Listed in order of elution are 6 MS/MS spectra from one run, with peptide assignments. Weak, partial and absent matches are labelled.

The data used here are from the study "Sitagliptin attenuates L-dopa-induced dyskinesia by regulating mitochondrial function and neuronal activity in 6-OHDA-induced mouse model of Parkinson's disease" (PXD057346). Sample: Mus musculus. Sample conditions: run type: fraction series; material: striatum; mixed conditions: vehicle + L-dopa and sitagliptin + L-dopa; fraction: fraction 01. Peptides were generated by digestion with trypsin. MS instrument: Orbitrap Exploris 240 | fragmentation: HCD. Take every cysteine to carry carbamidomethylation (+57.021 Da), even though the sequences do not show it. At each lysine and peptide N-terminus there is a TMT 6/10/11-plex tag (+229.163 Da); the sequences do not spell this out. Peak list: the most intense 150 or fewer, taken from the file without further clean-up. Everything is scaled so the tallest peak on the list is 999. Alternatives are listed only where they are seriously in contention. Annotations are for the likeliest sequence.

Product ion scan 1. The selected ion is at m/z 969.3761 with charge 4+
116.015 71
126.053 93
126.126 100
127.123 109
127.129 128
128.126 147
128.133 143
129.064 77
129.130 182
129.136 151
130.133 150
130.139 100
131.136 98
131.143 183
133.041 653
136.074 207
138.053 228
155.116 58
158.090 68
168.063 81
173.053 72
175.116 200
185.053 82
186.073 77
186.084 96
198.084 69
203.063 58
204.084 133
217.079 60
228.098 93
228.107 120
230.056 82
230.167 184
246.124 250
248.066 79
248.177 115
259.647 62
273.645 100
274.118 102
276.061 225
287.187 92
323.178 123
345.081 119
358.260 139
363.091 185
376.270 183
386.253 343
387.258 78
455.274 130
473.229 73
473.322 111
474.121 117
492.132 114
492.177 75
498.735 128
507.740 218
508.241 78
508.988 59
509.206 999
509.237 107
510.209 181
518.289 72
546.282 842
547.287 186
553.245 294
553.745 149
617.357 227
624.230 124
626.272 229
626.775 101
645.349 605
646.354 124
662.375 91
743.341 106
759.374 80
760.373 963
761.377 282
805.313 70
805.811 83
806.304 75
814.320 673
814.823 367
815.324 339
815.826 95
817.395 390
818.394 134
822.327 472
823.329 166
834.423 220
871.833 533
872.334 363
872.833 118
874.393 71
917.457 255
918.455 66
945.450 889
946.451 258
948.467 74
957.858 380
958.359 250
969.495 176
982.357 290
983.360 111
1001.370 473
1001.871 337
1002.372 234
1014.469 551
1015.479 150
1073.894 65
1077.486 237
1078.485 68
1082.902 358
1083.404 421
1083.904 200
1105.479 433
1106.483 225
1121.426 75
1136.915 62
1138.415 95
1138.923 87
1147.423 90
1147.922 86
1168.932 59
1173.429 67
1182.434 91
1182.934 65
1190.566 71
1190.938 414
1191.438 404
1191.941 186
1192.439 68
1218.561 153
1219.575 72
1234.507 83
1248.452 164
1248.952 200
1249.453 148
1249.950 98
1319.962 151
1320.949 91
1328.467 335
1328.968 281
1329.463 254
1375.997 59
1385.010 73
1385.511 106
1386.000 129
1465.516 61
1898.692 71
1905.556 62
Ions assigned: reporter at 126.13; reporter at 127.12; reporter at 127.13; reporter at 128.13; reporter at 128.13; reporter at 129.13; reporter at 129.14; reporter at 130.13; reporter at 130.14; reporter at 131.14; reporter at 131.14; imm(C(cam)) at 133.04; imm(Y) at 136.07; y1-NH3+ at 158.09; internal DG at 173.05; y1+ at 175.12; internal DS-H2O at 185.05; internal GQ at 186.08; internal DS at 203.06; internal SE at 217.08; internal CS-H2O at 230.06; intact tag at 230.17; internal CI-CO at 246.12; internal CS at 248.07; internal CI at 274.12; internal CD at 276.06; b1+ at 287.19; internal CDS-H2O at 345.08; a2+ at 358.26; internal CDS at 363.09; b2+ at 386.25; b2+ isotope at 387.26; internal CDSE at 492.13; y4-NH3+ at 492.18; y4+ at 509.21; y4+ isotope at 510.21; a3+ at 518.29; b3+ at 546.28; b3+ isotope at 547.29; a4+ at 617.36; y5+ at 624.23; y10++ at 626.27; y10++ isotope at 626.78; b4+ at 645.35; b4+ isotope at 646.35; b5+ at 760.37; b5+ isotope at 761.38; y13-NH3++ at 805.81; y13++ at 814.32; y13++ isotope at 814.82; y13++ 2nd isotope at 815.32; y13++ 3rd isotope at 815.83; b6+ at 817.40; b6+ isotope at 818.39; y7+ at 822.33; y7+ isotope at 823.33; y14++ at 871.83; y14++ isotope at 872.33; y14++ 2nd isotope at 872.83; a7+ at 917.46; a7+ isotope at 918.46; b7+ at 945.45; b7+ isotope at 946.45; y16++ at 957.86; y16++ isotope at 958.36; y8+ at 982.36; y8+ isotope at 983.36; y17++ at 1001.37; y17++ isotope at 1001.87; y17++ 2nd isotope at 1002.37; y18-H2O++ at 1073.89; a8+ at 1077.49; a8+ isotope at 1078.49; y18++ at 1082.90; y18++ isotope at 1083.40; y18++ 2nd isotope at 1083.90; b8+ at 1105.48; b8+ isotope at 1106.48; y9-NH3+ at 1121.43; y19-H2O++ at 1138.42; y19-H2O++ isotope at 1138.92; y19++ at 1147.42; y19++ isotope at 1147.92; y20-NH3++ at 1182.43; y20-NH3++ isotope at 1182.93; a9+ at 1190.57; y20++ at 1190.94; y20++ isotope at 1191.44; y20++ 2nd isotope at 1191.94; y20++ 3rd isotope at 1192.44; b9+ at 1218.56; b9+ isotope at 1219.58; y10-NH3+ at 1234.51; y21++ at 1248.45; y21++ isotope at 1248.95; y21++ 2nd isotope at 1249.45; y21++ 3rd isotope at 1249.95; y22-NH3++ at 1319.96; y22++ at 1328.47; y22++ isotope at 1328.97; y22++ 2nd isotope at 1329.46; y23-H2O++ at 1376.00; y23++ at 1385.01; y23++ isotope at 1385.51
Possible identities:
1) GVCVDGQCICDSEYSGDDCSELRCPTDCSSR isolated at M+1 - confident, 99%
Monoisotopic mass: 3872.5314 Da | Order taken from the database: G16-D17, C19-E21, L22-R23, P25-T26, C28-S30

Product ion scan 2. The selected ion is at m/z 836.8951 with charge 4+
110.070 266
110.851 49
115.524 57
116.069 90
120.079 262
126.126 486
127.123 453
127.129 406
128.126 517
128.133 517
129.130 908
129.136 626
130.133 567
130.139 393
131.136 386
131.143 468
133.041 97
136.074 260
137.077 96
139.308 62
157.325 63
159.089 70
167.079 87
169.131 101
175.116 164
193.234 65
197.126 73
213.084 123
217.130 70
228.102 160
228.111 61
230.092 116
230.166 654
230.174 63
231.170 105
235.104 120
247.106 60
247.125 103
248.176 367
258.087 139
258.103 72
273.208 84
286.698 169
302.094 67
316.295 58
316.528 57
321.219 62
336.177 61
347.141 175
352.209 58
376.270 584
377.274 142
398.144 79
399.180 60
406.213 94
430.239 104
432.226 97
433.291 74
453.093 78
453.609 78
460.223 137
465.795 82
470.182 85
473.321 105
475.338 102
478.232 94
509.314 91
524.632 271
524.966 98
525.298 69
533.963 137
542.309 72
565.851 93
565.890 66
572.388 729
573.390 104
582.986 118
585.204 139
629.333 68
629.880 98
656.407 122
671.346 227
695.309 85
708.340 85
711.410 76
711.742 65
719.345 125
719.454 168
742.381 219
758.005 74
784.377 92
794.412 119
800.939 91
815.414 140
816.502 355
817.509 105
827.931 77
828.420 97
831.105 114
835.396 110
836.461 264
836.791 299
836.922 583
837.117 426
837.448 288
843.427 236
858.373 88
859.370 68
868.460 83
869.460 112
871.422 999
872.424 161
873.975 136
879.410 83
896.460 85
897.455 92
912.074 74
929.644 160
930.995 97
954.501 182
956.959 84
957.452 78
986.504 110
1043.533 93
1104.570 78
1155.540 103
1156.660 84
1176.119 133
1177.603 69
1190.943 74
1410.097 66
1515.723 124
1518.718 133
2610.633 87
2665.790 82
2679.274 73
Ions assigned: imm(F) at 120.08; reporter at 126.13; reporter at 127.12; reporter at 127.13; reporter at 128.13; reporter at 128.13; reporter at 129.13; reporter at 129.14; reporter at 130.13; reporter at 130.14; reporter at 131.14; reporter at 131.14; imm(C(cam)) at 133.04; intact tag at 230.17; intact tag isotope at 231.17; y3++ at 286.70; internal N(deam)GE at 302.09; y1+ at 376.27; y1+ isotope at 377.27; internal PAN(deam)GE at 470.18; y2+ at 475.34; b3+ at 542.31; y3+ at 572.39; y3+ isotope at 573.39; internal PAN(deam)GED at 585.20; y9-H2O++ at 629.33; b4+ at 671.35; y4+ at 719.45; b5+ at 742.38; y5+ at 816.50; y5+ isotope at 817.51; a6+ at 843.43; b6+ at 871.42; b6+ isotope at 872.42
Possible identities:
1) SPQEAEPCASSVQEPAN(deam)GEDQSPFPVK - leaning, 80%

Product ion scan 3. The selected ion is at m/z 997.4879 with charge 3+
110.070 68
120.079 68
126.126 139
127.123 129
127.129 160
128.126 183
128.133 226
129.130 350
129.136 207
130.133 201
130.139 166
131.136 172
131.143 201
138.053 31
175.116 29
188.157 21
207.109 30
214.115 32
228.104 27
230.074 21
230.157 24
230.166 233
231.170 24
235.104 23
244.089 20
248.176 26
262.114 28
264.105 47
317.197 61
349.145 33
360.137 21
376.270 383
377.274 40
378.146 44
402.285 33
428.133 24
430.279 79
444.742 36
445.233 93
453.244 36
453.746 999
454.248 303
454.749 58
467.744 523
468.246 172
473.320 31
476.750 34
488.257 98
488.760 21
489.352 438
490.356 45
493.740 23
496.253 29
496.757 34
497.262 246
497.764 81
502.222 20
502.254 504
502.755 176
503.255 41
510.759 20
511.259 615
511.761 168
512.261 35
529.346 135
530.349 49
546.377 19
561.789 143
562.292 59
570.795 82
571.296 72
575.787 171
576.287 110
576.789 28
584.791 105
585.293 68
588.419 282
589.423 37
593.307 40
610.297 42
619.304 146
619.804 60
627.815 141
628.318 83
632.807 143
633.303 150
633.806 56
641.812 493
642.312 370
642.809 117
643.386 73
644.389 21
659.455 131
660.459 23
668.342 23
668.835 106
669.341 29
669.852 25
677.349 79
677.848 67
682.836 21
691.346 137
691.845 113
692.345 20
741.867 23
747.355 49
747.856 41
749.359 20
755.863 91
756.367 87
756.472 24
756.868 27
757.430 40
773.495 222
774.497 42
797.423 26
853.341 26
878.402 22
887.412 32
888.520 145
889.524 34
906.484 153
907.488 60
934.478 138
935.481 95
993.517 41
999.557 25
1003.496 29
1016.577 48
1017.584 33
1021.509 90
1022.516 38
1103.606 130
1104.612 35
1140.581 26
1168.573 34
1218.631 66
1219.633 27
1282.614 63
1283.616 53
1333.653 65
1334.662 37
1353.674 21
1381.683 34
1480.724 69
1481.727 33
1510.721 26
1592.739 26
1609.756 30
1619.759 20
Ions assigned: none made
Possible identities: unidentified

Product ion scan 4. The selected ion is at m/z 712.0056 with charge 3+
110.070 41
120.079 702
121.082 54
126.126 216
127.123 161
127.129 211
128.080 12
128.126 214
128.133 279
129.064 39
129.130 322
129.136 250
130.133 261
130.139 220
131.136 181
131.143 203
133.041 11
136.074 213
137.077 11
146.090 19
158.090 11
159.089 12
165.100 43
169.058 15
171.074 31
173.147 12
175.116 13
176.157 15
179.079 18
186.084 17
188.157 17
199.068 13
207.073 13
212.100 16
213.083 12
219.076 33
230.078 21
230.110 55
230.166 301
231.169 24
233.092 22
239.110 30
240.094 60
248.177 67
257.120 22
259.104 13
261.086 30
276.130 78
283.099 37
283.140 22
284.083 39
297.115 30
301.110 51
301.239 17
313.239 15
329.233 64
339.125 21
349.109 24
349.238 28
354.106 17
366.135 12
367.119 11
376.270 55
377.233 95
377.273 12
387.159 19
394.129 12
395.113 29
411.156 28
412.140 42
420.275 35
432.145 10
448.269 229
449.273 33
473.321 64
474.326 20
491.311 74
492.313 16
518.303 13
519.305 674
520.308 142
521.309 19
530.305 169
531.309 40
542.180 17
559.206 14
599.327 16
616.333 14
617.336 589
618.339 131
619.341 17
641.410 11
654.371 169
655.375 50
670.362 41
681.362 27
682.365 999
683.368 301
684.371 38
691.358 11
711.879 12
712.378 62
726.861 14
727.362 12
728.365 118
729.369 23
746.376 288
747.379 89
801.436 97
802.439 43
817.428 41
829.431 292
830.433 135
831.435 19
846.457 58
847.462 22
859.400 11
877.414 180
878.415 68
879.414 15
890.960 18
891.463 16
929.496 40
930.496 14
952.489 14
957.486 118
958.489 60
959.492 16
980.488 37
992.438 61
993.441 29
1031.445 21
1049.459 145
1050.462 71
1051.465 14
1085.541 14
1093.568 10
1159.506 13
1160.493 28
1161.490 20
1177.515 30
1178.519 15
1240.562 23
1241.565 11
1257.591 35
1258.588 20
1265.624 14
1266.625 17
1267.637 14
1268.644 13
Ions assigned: imm(F) at 120.08; imm(F) isotope at 121.08; reporter at 126.13; reporter at 127.12; reporter at 127.13; reporter at 128.13; reporter at 128.13; reporter at 129.13; reporter at 129.14; reporter at 130.13; reporter at 130.14; reporter at 131.14; reporter at 131.14; imm(Y) at 136.07; imm(Y) isotope at 137.08; internal QG-CO at 158.09; internal QG at 186.08; intact tag at 230.17; intact tag isotope at 231.17; internal ME-CO at 233.09; internal QQ at 257.12; internal ME at 261.09; internal FQ at 276.13; internal QGD at 301.11; a1+ at 349.24; y1+ at 376.27; b1+ at 377.23; y1+ isotope at 377.27; a2+ at 420.28; internal QGDM at 432.15; b2+ at 448.27; b2+ isotope at 449.27; a3+ at 491.31; a3+ isotope at 492.31; b3+ at 519.31; b3+ isotope at 520.31; b3+ 2nd isotope at 521.31; y3+ at 530.31; y3+ isotope at 531.31; y4-H2O+ at 599.33; y4+ at 617.34; y4+ isotope at 618.34; y4+ 2nd isotope at 619.34; a4+ at 654.37; a4+ isotope at 655.38; b4+ at 682.37; b4+ isotope at 683.37; b4+ 2nd isotope at 684.37; y5-H2O+ at 728.37; y5-H2O+ isotope at 729.37; y5+ at 746.38; y5+ isotope at 747.38; a5+ at 801.44; a5+ isotope at 802.44; b5+ at 829.43; b5+ isotope at 830.43; b5+ 2nd isotope at 831.44; y6-H2O+ at 859.40; y6+ at 877.41; y6+ isotope at 878.42; y6+ 2nd isotope at 879.41; a6+ at 929.50; a6+ isotope at 930.50; b6+ at 957.49; b6+ isotope at 958.49; b6+ 2nd isotope at 959.49; y7+ at 992.44; y7+ isotope at 993.44; y8-H2O+ at 1031.45; y8+ at 1049.46; y8+ isotope at 1050.46; y8+ 2nd isotope at 1051.47; b7+ at 1085.54; y9-H2O+ at 1159.51; y9-NH3+ at 1160.49; y9-NH3+ isotope at 1161.49; y9+ at 1177.52; y9+ isotope at 1178.52; b9-NH3+ at 1240.56; b9-NH3+ isotope at 1241.57; b9+ at 1257.59; b9+ isotope at 1258.59
Possible identities:
1) FAAYFQQGDMESN(-nh3)GK - leaning, 75%

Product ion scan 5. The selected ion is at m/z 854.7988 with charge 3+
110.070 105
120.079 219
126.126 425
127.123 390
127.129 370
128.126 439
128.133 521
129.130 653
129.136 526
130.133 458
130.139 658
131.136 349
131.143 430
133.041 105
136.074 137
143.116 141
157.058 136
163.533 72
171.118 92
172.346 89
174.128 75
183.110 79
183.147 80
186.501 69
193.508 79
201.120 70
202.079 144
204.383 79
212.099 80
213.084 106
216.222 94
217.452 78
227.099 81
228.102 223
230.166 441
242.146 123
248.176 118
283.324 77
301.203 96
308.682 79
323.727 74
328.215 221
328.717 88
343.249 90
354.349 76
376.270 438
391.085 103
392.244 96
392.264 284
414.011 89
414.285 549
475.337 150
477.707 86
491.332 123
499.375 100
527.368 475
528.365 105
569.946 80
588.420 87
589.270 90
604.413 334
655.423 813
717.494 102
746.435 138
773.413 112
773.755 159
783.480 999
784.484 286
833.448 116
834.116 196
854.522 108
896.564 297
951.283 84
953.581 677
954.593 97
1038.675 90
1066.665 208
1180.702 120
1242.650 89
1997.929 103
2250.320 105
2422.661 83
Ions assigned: reporter at 126.13; reporter at 127.12; reporter at 127.13; reporter at 128.13; reporter at 128.13; reporter at 129.13; reporter at 129.14; reporter at 130.13; reporter at 130.14; reporter at 131.14; reporter at 131.14; imm(C(cam)) at 133.04; imm(Y) at 136.07; intact tag at 230.17; b1+ at 343.25; y1+ at 376.27; b2+ at 414.29; b6+ at 783.48; b6+ isotope at 784.48; b7+ at 896.56
Possible identities:
1) IAALNALAACN(deam)YLPQSREK - doubtful, 30%
2) IAALNALAACNYLPQ(deam)SREK - doubtful, 10%
3) IAALNALAACNYLPQSREK isolated at M+1 - doubtful, 10%

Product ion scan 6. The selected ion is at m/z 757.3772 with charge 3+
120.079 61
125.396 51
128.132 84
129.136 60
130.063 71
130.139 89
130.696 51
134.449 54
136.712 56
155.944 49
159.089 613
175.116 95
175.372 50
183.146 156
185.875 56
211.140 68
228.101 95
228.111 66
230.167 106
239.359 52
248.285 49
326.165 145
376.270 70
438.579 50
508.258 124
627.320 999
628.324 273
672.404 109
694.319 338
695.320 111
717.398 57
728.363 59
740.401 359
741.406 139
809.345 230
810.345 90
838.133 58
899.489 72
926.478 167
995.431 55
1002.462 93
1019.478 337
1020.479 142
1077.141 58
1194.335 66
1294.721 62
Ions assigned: imm(F) at 120.08; reporter at 128.13; reporter at 129.14; reporter at 130.14; imm(W) at 159.09; y1+ at 175.12; internal PL-CO at 183.15; internal PL at 211.14; intact tag at 230.17; internal PLD at 326.17; y3+ at 508.26; b5+ at 627.32; b5+ isotope at 628.32; y5+ at 694.32; y5+ isotope at 695.32; b6+ at 740.40; b6+ isotope at 741.41; y6+ at 809.35; y6+ isotope at 810.35; b7+ at 926.48; y8+ at 1019.48; y8+ isotope at 1020.48
Possible identities:
1) GGPADIWPLDPLN(deam)GEWFR - leaning, 75%